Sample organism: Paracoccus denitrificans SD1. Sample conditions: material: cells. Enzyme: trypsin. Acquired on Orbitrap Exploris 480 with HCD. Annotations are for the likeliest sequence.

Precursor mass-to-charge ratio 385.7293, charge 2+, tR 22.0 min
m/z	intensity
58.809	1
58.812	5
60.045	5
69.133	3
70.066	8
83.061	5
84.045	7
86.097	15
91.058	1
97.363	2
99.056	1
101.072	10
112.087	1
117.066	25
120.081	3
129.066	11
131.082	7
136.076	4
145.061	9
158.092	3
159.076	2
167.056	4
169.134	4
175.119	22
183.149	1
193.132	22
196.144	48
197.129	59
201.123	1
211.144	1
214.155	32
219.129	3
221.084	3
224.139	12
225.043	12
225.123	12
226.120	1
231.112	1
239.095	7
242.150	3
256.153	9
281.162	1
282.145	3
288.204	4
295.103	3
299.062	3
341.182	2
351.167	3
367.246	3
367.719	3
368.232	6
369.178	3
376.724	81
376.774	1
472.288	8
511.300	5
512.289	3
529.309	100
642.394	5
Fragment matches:
175.119,y1 +R
288.204,y2 +I
472.288,y4 +SP
529.309,y5 +G
642.394,y6 +I
242.150,b2 +QI
158.092,y1-NH3
367.246,y3-H2O
368.232,y3-NH3
511.300,y5-H2O
256.153,y5-H2O²⁺
224.139,b2-H2O
225.123,b2-NH3
281.162,b3-H2O
282.145,b3-NH3
369.178,b4-NH3
101.072,a1
214.155,a2
376.724,p-H2O²⁺
117.066,GS-CO internal
145.061,GS internal
183.149,PI-CO internal
211.144,PI internal
60.045,Imm-S
70.066,Imm-P
84.045,Imm-Q-NH3
86.097,Imm-L/I
112.087,Imm-R-NH3
Peptide call: QIGSPIR
P(correct): 0.99
Modifications: none; Elemental formula: C33H59N11O10; Precursor mass error: -0.8 ppm; Explained intensity: 63%; Bond coverage: 5 of 6; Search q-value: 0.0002; From protein: Large ribosomal subunit protein uL30 (rpmD, A1B045); Location: 9-15; Species: Paracoccus denitrificans; Order taken from the database: S4-P5